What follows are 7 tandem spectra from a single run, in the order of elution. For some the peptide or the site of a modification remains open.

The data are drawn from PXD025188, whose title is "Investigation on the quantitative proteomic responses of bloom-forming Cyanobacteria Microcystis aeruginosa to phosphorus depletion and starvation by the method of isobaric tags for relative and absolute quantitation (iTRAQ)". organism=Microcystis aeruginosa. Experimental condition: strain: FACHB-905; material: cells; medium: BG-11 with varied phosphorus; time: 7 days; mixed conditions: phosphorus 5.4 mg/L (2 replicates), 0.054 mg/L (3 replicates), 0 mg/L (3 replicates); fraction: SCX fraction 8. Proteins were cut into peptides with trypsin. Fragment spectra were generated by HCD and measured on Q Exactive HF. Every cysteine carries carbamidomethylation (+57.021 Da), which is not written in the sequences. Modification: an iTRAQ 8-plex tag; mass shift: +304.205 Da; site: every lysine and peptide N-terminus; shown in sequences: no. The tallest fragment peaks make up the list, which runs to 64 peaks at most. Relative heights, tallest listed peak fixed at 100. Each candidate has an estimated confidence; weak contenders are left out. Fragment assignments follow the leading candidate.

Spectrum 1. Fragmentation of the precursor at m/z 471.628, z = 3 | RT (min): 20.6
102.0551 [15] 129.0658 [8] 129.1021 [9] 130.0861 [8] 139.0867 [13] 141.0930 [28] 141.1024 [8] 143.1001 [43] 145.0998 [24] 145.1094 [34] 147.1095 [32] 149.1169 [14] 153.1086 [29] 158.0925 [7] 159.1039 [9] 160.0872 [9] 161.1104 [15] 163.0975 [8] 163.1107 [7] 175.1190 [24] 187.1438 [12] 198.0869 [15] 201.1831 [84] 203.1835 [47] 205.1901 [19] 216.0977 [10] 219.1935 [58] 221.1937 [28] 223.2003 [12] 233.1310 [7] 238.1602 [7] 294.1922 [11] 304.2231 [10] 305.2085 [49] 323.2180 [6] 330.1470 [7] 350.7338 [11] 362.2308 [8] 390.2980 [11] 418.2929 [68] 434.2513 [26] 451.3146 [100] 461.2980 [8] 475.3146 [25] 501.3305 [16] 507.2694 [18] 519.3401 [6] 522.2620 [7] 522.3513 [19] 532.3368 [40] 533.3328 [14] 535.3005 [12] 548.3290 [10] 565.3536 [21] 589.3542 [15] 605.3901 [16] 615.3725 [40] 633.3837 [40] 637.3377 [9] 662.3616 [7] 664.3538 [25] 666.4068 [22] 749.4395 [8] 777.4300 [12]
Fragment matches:
451.3146 y1
418.2929 b1
305.2085 intact tag
633.3837 b4
615.3725 b4-H2O
532.3368 b3
475.3146 b2
666.4068 y3
565.3536 y2
605.3901 a4
198.0869 internal-GGT-H2O
390.2980 a1
216.0977 internal-GGT
548.3290 y2-NH3
Likeliest peptide: LGGTITNK selected as M+1
Reliability: 99%
Also possible: none in contention
Modified residues: only the fixed ones
Source protein: Periplasmic binding protein (MAE_32490, B0JLP7)
Position in protein: 215-222
Order taken from the database: none

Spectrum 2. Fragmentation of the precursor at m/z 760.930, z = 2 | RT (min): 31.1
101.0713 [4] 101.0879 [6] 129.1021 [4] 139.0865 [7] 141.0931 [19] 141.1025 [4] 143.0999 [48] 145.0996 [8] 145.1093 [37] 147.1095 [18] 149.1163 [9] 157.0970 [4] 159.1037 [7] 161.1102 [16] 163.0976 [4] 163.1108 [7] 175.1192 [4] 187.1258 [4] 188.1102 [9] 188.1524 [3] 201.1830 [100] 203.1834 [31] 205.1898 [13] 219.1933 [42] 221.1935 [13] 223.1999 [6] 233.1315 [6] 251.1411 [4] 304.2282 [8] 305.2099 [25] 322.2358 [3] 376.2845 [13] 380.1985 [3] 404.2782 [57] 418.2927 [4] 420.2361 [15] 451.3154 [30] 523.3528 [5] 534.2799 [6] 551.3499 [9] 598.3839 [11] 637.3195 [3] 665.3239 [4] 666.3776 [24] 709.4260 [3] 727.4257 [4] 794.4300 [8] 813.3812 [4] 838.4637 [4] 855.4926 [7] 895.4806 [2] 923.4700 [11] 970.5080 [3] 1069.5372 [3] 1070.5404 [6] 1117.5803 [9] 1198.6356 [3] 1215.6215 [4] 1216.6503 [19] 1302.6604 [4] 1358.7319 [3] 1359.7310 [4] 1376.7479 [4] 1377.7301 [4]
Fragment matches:
404.2782 b1
451.3154 y1
305.2099 intact tag
666.3776 b3
376.2845 a1
923.4700 b5
598.3839 y2
1117.5803 y6
551.3499 b2
794.4300 b4
855.4926 y4
1070.5404 b6
523.3528 a2
838.4637 y4-NH3
727.4257 y3
101.0713 immonium Q
970.5080 y5
895.4806 a5
Likeliest peptide: VFDQEFK
Reliability: 99%
Also possible: none in contention
Modified residues: only the fixed ones
Source protein: thioredoxin-dependent peroxiredoxin (MAE_35830, B0JNH5)
Position in protein: 21-27
Order taken from the database: none

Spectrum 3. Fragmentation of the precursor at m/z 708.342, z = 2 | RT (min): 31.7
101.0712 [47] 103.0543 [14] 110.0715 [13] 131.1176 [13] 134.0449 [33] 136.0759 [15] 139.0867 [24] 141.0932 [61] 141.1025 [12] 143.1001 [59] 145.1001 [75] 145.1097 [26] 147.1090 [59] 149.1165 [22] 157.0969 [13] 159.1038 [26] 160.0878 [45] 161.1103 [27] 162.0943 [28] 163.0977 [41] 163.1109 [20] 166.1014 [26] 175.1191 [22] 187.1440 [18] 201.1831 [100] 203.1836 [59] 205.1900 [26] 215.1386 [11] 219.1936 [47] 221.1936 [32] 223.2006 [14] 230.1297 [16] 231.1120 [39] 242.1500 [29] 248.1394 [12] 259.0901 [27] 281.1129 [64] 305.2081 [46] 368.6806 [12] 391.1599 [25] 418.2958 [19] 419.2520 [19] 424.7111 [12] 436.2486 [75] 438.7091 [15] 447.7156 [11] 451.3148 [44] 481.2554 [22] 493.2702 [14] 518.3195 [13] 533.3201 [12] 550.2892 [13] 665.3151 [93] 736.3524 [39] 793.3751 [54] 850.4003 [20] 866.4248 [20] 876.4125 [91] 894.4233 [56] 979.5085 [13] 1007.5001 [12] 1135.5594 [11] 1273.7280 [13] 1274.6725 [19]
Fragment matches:
665.3151 b4
876.4125 b7-H2O
436.2486 b1
281.1129 y2
894.4233 b7
793.3751 b6
101.0712 immonium Q
305.2081 intact tag
736.3524 b5
134.0449 y1
391.1599 y3-H2O
866.4248 a7
493.2702 b2
550.2892 b3
979.5085 a8
1007.5001 b8
1135.5594 b9
Likeliest peptide: MGGDAGTLQFD
Reliability: 99%
Also possible: none in contention
Modified residues: only the fixed ones
Source protein: Plastocyanin (petE, B0JHN7)
Position in protein: 34-44
Order taken from the database: none

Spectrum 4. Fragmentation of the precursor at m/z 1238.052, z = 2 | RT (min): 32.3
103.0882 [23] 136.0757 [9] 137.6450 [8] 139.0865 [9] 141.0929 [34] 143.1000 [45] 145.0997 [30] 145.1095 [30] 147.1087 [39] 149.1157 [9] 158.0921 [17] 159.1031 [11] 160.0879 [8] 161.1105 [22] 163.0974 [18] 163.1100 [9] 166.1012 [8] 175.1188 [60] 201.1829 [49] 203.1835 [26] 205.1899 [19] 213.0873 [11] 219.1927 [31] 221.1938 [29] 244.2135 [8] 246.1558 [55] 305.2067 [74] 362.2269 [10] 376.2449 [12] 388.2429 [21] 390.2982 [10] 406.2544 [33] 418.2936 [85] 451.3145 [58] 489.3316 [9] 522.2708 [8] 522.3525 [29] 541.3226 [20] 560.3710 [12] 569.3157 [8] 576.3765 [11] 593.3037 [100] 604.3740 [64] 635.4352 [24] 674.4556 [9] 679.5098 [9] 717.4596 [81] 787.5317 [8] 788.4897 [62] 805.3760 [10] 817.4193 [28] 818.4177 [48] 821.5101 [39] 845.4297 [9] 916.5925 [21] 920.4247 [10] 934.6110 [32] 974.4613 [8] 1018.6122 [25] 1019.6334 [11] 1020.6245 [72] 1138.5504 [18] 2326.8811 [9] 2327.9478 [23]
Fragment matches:
593.3037 y5
175.1188 y1
246.1558 y2
406.2544 b1
541.3226 a2
158.0921 y1-NH3
805.3760 y7
136.0757 immonium Y
845.4297 b4
522.2708 y4
974.4613 b5
569.3157 b2
Likeliest peptide: TYFEEYCQENPDAFEAR selected as M+2
Reliability: 95%
Also possible: none in contention
Modified residues: only the fixed ones
Source protein: CP12 polypeptide (MAE_59170, B0JJ31)
Position in protein: 177-193
Order taken from the database: F3-E4, Y6-N10, P11-D12, F14-E15

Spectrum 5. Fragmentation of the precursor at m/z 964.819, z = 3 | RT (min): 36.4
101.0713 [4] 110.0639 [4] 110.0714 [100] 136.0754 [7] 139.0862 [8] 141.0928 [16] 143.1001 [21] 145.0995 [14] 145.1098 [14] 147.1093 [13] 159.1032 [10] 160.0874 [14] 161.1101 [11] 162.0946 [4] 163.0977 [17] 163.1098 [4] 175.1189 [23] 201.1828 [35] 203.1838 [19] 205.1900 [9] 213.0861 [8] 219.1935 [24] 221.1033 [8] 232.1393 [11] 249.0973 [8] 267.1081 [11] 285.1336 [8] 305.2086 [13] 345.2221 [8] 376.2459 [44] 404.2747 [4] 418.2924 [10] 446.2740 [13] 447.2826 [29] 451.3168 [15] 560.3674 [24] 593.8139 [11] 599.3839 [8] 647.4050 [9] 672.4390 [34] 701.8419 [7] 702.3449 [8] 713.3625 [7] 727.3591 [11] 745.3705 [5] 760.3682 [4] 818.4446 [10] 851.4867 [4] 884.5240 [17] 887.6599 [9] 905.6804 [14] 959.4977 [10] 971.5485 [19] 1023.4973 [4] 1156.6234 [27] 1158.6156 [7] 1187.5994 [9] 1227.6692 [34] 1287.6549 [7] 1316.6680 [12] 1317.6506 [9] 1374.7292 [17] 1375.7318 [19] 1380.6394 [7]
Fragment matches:
110.0714 immonium H
376.2459 b1
1227.6692 y12
672.4390 y6
447.2826 b2
1156.6234 y11
560.3674 b3
175.1189 y1
971.5485 y9
1375.7318 y13 13C
1374.7292 y13
884.5240 y8
305.2086 intact tag
446.2740 y4
232.1393 y2
267.1081 internal-EH
647.4050 b4
249.0973 internal-EH-H2O
213.0861 internal-PD
285.1336 internal-HF
345.2221 y3
1380.6394 b10
101.0713 immonium Q
1023.4973 b7
Likeliest peptide: AALSM(ox)NDLDEHFAGQSPDLLTIGR selected as M+1
Reliability: 99%
Also possible: none in contention
Modified residues: oxidation on M5
Source protein: Polysaccharide deacetylase family protein (MAE_49260, B0JW05)
Position in protein: 309-332
Order taken from the database: M5-D7, L8-E10, G14-Q15, P17-D18

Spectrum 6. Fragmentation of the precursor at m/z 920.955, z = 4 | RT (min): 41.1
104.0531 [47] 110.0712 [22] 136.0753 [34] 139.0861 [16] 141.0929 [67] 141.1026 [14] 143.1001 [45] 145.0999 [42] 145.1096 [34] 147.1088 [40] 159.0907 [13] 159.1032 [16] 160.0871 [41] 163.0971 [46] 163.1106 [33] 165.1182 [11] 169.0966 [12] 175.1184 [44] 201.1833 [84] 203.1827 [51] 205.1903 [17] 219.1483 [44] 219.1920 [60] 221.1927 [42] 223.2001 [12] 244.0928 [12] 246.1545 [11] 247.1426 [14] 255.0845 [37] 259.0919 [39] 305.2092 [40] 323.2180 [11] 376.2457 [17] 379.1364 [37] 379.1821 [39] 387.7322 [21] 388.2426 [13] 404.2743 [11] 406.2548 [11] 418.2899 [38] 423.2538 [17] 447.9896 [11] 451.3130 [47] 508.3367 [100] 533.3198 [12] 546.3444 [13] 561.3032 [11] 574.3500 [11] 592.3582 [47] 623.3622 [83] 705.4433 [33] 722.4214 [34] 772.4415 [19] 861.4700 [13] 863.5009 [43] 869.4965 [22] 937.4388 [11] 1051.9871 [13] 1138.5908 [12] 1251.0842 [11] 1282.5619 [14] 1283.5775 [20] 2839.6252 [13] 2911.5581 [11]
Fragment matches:
508.3367 y2
623.3622 y3
592.3582 b3
451.3130 y1
104.0531 immonium M
863.5009 b6
305.2092 intact tag
722.4214 y4
136.0753 immonium Y
705.4433 b4
869.4965 y5
1282.5619 b21^2
1138.5908 b9
246.1545 y2-NH3^2
406.2548 b1
574.3500 b3-H2O
Likeliest peptide: TSVISAMSGVDGMCRPM(ox)GYQDFVFVDGK selected as M+2
Reliability: 45%
Also possible: TSVISAMSGVDGM(ox)CRPMGYQDFVFVDGK selected as M+2 (40%)
Source protein: DUF4377 domain-containing protein (MAE_23900, B0JH60)
Position in protein: 198-225

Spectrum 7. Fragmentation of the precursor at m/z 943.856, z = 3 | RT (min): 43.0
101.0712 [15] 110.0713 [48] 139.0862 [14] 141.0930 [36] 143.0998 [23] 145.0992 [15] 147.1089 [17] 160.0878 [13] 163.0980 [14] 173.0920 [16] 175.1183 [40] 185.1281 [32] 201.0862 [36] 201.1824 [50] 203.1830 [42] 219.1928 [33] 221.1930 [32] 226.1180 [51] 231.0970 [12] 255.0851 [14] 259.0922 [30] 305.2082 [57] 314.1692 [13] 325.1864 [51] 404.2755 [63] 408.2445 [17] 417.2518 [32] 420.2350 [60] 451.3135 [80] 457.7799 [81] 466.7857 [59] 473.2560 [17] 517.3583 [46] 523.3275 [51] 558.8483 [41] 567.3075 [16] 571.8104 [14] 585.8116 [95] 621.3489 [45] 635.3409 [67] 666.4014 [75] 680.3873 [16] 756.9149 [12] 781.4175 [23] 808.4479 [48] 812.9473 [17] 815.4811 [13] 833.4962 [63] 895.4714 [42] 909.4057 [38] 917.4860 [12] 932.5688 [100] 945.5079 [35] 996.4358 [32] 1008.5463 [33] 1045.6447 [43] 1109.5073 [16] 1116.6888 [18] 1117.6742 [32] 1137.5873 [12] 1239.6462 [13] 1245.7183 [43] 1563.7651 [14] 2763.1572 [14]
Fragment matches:
932.5688 b6
451.3135 y1
666.4014 y3
404.2755 b1
833.4962 b5
305.2082 intact tag
325.1864 y3-NH3^2
517.3583 b2
1045.6447 b7
1245.7183 b9
895.4714 y5
1008.5463 y6
781.4175 y4
1116.6888 b8
101.0712 immonium Q
815.4811 b5-H2O
314.1692 internal-LAE
1137.5873 y7
Likeliest peptide: VLTNTVLAEVSSATELNDSQK selected as M+2
Reliability: 99%
Also possible: none in contention
Modified residues: only the fixed ones
Source protein: ATP synthase subunit delta (atpH, B0JWV0)
Position in protein: 107-127
Order taken from the database: T3-T5, V10-T14, S19-Q20